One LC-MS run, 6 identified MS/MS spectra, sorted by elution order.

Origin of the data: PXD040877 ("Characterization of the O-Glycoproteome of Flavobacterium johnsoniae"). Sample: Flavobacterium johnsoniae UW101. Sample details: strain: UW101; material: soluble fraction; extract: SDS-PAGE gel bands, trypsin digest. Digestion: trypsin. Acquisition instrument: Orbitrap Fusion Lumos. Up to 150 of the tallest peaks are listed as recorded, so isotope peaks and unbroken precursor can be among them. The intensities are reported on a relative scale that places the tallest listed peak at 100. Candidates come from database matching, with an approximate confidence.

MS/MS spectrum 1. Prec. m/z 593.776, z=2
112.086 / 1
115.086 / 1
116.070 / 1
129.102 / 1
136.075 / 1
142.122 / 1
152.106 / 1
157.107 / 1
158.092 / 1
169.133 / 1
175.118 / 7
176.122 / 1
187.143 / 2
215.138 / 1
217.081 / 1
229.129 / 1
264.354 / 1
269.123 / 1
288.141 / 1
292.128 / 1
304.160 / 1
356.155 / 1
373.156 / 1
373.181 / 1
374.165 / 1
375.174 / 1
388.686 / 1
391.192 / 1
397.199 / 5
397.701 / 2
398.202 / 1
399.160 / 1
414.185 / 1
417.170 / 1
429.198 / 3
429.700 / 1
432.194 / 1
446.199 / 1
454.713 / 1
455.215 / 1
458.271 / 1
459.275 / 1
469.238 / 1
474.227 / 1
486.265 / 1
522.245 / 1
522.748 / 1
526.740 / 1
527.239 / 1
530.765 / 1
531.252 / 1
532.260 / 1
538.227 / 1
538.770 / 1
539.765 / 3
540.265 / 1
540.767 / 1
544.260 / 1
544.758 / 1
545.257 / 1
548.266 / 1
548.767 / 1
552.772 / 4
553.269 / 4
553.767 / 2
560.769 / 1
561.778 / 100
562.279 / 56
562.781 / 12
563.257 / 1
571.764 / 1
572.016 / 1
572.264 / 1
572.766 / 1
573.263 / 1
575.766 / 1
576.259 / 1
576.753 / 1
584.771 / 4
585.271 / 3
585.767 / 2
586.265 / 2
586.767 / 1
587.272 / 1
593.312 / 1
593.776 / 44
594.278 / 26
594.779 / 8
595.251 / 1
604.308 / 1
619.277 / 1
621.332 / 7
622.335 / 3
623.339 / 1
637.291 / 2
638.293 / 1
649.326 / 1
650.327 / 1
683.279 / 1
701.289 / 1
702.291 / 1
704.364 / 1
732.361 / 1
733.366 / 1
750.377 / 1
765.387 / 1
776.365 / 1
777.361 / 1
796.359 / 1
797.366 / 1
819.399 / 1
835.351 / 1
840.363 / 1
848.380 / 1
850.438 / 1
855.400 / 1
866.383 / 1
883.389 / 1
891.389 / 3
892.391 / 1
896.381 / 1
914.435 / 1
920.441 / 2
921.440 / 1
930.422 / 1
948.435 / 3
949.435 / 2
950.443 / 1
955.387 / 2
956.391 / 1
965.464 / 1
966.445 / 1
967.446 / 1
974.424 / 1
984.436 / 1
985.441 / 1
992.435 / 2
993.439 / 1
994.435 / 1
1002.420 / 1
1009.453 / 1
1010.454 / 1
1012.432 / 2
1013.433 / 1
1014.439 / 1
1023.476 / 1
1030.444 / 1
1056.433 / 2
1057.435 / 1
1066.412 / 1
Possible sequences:
1. LTDRYM[+15.9949]SER (0.90)
Bond coverage: 7 of 8; Order taken from the database: L1-T2
Annotation:
112.086: immonium R-NH3
136.075: immonium Y
157.107: y1-H2O+
158.092: y1-NH3+
175.118: y1+
176.122: y1+ 13C
187.143: a2+
215.138: b2+
304.160: y2+
373.181: y3-H2O+
374.165: y3-NH3+
391.192: y3+
397.199: y6-CH4SO++
397.701: y6-CH4SO++ 13C
398.202: y6-CH4SO++ 13C2
429.198: y6++
429.700: y6++ 13C
458.271: a4+
469.238: b4-NH3+
474.227: y4-CH4SO+
486.265: b4+
538.227: y4+
561.778: precursor-CH4SO++
562.279: precursor-CH4SO++ 13C
562.781: precursor-CH4SO++ 13C2
584.771: precursor-H2O++
585.271: precursor-H2O++ 13C
585.767: precursor-H2O++ 13C2
586.265: precursor-H2O++ 13C3
593.776: precursor++
594.278: precursor++ 13C
594.779: precursor++ 13C2
621.332: a5+
622.335: a5+ 13C
623.339: a5+ 13C2
637.291: y5-CH4SO+
638.293: y5-CH4SO+ 13C
649.326: b5+
650.327: b5+ 13C
683.279: y5-H2O+
701.289: y5+
702.291: y5+ 13C
732.361: b6-CH4SO+
733.366: b6-CH4SO+ 13C
796.359: b6+
797.366: b6+ 13C
819.399: b7-CH4SO+
840.363: y6-NH3+
855.400: a7+
883.389: b7+
948.435: b8-CH4SO+
949.435: b8-CH4SO+ 13C
950.443: b8-CH4SO+ 13C2
955.387: y7-NH3+
956.391: y7-NH3+ 13C
984.436: a8+
985.441: a8+ 13C
1012.432: b8+
1013.433: b8+ 13C
1014.439: b8+ 13C2
1056.433: y8-NH3+
1057.435: y8-NH3+ 13C

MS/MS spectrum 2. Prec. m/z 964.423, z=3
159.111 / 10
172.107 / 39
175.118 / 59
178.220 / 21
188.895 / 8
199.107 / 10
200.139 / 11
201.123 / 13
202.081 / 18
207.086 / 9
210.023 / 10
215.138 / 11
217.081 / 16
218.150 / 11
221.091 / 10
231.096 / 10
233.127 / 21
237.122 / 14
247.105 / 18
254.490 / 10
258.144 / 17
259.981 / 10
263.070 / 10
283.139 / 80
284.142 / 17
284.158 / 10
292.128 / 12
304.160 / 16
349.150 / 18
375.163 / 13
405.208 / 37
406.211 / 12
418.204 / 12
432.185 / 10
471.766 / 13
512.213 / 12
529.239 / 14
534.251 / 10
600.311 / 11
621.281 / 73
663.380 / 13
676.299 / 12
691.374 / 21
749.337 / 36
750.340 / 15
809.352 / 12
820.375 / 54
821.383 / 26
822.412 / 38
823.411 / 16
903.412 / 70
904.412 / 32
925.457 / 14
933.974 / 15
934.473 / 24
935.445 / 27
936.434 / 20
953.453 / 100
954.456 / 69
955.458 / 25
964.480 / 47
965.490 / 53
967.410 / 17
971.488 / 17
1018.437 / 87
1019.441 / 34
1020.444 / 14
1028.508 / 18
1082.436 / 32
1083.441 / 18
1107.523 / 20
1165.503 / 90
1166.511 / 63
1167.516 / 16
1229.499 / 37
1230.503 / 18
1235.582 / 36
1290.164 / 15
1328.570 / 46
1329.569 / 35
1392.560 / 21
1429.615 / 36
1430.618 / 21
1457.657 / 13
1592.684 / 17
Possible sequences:
1. KGYQTIMMPGQYTYFDM[+15.9949]AQSETER (0.99)
Bond coverage: 16 of 23; Order taken from the database: K1-I6, P9-G10, Y12-T13
Annotation:
175.118: y1+
283.139: internal PGQ
284.142: internal PGQ 13C
304.160: y2+
349.150: internal GYQ
405.208: y3+
406.211: y3+ 13C
534.251: y4+
621.281: y5+
663.380: a6+
691.374: b6+
749.337: y6+
750.340: y6+ 13C
820.375: y7+
821.383: y7+ 13C
822.412: b7+
823.411: b7+ 13C
903.412: y8-CH4SO+
904.412: y8-CH4SO+ 13C
925.457: a8+
935.445: b8-H2O+
936.434: b8-NH3+
953.453: b8+
954.456: b8+ 13C
955.458: b8+ 13C2
967.410: y8+
1018.437: y9-CH4SO+
1019.441: y9-CH4SO+ 13C
1020.444: y9-CH4SO+ 13C2
1082.436: y9+
1083.441: y9+ 13C
1107.523: b10+
1165.503: y10-CH4SO+
1166.511: y10-CH4SO+ 13C
1167.516: y10-CH4SO+ 13C2
1229.499: y10+
1230.503: y10+ 13C
1235.582: b11+
1328.570: y11-CH4SO+
1329.569: y11-CH4SO+ 13C
1392.560: y11+
1429.615: y12-CH4SO+
1430.618: y12-CH4SO+ 13C
1592.684: y13-CH4SO+

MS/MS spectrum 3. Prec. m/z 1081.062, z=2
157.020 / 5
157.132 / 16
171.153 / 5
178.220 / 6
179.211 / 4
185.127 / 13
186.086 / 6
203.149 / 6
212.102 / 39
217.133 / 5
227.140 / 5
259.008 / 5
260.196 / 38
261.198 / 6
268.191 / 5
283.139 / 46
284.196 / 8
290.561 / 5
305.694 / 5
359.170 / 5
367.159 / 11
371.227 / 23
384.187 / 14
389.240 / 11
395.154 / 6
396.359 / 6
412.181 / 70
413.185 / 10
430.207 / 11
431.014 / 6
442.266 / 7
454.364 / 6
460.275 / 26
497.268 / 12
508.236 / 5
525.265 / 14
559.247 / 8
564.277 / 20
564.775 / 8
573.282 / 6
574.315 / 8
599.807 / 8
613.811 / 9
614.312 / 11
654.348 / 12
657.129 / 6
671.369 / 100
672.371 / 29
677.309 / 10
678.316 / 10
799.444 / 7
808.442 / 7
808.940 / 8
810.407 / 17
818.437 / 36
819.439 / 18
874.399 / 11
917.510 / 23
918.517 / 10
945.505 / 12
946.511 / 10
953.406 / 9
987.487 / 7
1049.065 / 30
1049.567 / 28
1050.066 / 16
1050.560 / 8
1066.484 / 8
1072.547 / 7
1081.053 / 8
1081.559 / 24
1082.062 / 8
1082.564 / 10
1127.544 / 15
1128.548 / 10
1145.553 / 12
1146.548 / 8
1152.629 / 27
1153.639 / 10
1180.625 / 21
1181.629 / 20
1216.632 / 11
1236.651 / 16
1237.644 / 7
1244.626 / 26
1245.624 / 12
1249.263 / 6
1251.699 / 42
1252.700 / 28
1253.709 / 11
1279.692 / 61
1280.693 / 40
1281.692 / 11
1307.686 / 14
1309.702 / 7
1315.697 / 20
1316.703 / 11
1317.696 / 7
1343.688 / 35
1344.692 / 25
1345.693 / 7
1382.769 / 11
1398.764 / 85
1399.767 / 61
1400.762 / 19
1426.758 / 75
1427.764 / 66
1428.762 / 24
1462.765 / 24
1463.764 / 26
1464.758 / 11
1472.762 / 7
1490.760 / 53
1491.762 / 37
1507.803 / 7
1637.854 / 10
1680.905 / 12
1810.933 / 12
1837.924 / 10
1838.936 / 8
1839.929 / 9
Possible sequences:
1. AIVM[+15.9949]DGRDIGTVVFPNAELK (0.99)
Bond coverage: 13 of 19; Order taken from the database: A1-I2, M4-D5, G6-D8, G10-T11, L19-K20
Annotation:
157.132: a2+
185.127: b2+
260.196: y2+
261.198: y2+ 13C
283.139: internal PNA
284.196: b3+
359.170: internal FPN
371.227: y3-H2O+
389.240: y3+
412.181: internal PNAE
413.185: internal PNAE 13C
430.207: internal FPNA
442.266: y4-H2O+
460.275: y4+
525.265: internal PNAEL
564.277: b11-H2O++
564.775: b11-H2O++ 13C
573.282: b11++
574.315: y5+
613.811: b12-H2O++
614.312: b12-H2O++ 13C
654.348: y6-NH3+
671.369: y6+
672.371: y6+ 13C
808.442: y15++
808.940: y15++ 13C
810.407: b8-CH4SO+
818.437: y7+
819.439: y7+ 13C
874.399: b8+
917.510: y8+
918.517: y8+ 13C
987.487: b9+
1049.065: precursor-CH4SO++
1049.567: precursor-CH4SO++ 13C
1050.066: precursor-CH4SO++ 13C2
1050.560: precursor-CH4SO++ 13C3
1072.547: precursor-NH3++
1081.559: b11-CH4SO+
1082.564: b11-CH4SO+ 13C
1127.544: b11-H2O+
1128.548: b11-H2O+ 13C
1145.553: b11+
1146.548: b11+ 13C
1180.625: b12-CH4SO+
1181.629: b12-CH4SO+ 13C
1216.632: a12+
1244.626: b12+
1245.624: b12+ 13C
1279.692: b13-CH4SO+
1280.693: b13-CH4SO+ 13C
1281.692: b13-CH4SO+ 13C2
1315.697: a13+
1316.703: a13+ 13C
1317.696: a13+ 13C2
1343.688: b13+
1344.692: b13+ 13C
1345.693: b13+ 13C2
1426.758: b14-CH4SO+
1427.764: b14-CH4SO+ 13C
1428.762: b14-CH4SO+ 13C2
1462.765: a14+
1463.764: a14+ 13C
1464.758: a14+ 13C2
1472.762: b14-H2O+
1490.760: b14+
1491.762: b14+ 13C
1637.854: b16-CH4SO+
1837.924: b18-CH4SO+
1838.936: b18-CH4SO+ 13C
1839.929: b18-CH4SO+ 13C2

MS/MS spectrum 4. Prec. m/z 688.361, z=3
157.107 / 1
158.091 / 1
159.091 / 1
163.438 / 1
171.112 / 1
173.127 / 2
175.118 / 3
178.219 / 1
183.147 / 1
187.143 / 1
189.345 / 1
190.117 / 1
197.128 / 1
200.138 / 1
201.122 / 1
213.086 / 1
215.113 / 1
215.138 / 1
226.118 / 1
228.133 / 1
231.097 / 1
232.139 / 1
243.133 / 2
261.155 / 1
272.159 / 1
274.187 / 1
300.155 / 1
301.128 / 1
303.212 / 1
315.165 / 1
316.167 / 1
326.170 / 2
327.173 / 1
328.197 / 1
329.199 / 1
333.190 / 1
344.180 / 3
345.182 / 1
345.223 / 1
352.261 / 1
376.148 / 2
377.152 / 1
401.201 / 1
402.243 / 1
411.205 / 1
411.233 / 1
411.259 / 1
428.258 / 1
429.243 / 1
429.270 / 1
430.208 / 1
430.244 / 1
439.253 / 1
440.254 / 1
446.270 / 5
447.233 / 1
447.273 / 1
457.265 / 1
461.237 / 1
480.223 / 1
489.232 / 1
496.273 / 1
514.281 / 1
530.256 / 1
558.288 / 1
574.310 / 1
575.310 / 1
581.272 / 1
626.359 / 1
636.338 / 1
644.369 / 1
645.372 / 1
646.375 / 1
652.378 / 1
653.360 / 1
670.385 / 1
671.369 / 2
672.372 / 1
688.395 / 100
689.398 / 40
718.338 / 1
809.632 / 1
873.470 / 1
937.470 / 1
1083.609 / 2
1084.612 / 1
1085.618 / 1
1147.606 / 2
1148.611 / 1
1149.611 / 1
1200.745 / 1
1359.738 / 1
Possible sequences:
1. TVNLPDYIPLSM[+15.9949]SAIEKR (0.90)
Bond coverage: 6 of 17; Order taken from the database: T1-V2, L4-I8, P9-L10, S11-E16
Annotation:
157.107: y1-H2O+
158.091: y1-NH3+
173.127: a2+
175.118: y1+
201.122: b2+
303.212: y2+
315.165: b3+
316.167: b3+ 13C
574.310: y10++
873.470: y8-CH4SO+
937.470: y8+
1083.609: y10-CH4SO+
1084.612: y10-CH4SO+ 13C
1085.618: y10-CH4SO+ 13C2
1147.606: y10+
1148.611: y10+ 13C
1149.611: y10+ 13C2

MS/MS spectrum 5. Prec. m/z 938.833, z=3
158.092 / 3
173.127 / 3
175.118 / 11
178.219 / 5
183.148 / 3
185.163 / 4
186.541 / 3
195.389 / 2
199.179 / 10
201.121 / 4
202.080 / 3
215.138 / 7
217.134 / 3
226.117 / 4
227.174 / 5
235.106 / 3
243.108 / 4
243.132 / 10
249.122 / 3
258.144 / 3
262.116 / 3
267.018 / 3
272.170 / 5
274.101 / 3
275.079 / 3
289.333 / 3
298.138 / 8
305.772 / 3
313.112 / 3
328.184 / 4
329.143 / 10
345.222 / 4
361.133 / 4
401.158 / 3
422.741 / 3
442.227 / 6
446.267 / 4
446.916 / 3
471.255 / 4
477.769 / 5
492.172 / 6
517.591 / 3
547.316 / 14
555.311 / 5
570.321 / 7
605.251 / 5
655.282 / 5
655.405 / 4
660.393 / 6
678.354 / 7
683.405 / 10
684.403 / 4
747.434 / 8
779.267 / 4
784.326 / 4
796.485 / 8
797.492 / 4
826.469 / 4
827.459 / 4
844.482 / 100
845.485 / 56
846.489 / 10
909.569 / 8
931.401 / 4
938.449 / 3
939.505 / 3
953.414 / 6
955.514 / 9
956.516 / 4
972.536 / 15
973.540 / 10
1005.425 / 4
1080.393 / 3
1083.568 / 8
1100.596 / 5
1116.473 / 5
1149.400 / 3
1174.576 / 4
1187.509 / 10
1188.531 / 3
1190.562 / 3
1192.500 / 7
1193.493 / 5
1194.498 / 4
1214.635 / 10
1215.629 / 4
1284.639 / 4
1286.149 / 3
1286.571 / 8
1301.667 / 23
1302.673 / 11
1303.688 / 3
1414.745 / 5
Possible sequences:
1. LKNDVILISDTGMISNQQPSITTGLR (0.99)
Bond coverage: 17 of 25; Order taken from the database: L1-D4, S9-M13, G24-L25
Annotation:
158.092: y1-NH3+
173.127: internal IS-CO
175.118: y1+
199.179: internal IL-CO
201.121: internal IS
202.080: internal SN
215.138: internal IT
226.117: internal QP
227.174: internal IL
243.108: internal NQ
274.101: internal DTG
328.184: internal DVI
329.143: internal NDV
345.222: y3+
361.133: internal SDTG
422.741: y8++
442.227: internal NDVI
446.267: y4+
471.255: b4+
477.769: y9-H2O++
547.316: y5+
570.321: b5+
655.405: a6+
660.393: y6+
683.405: b6+
684.403: b6+ 13C
747.434: y7+
796.485: b7+
797.492: b7+ 13C
826.469: y8-H2O+
827.459: y8-NH3+
844.482: y8+
845.485: y8+ 13C
846.489: y8+ 13C2
909.569: b8+
955.514: y9-NH3+
956.516: y9-NH3+ 13C
972.536: y9+
973.540: y9+ 13C
1083.568: y10-NH3+
1100.596: y10+
1214.635: y11+
1215.629: y11+ 13C
1284.639: y12-NH3+
1301.667: y12+
1302.673: y12+ 13C
1414.745: y13+

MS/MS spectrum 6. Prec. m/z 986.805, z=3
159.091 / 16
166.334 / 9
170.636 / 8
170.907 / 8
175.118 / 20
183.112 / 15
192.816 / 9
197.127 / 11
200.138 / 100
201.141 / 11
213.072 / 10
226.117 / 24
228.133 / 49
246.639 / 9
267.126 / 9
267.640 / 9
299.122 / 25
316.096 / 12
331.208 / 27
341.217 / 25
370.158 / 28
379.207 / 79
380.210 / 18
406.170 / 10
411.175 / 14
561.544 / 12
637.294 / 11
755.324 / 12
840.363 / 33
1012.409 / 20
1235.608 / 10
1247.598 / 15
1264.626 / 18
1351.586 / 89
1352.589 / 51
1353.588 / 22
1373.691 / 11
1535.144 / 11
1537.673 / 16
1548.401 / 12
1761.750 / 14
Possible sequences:
1. NLIQGM[+15.9949]LQAVISHWPEIGDC[+57.0215]SVDGFR (0.90)
Bond coverage: 9 of 25; Order taken from the database: N1-L2, Q4-I11, S12-H13, P15-I17, G18-D19, C20-D23, G24-F25
Annotation:
159.091: immonium W
175.118: y1+
200.138: a2+
201.141: a2+ 13C
228.133: b2+
341.217: b3+
379.207: y3+
380.210: y3+ 13C
411.175: internal SHW
840.363: y7+
1012.409: y9+
1351.586: y12+
1352.589: y12+ 13C
1353.588: y12+ 13C2
1537.673: y13+
1761.750: y15+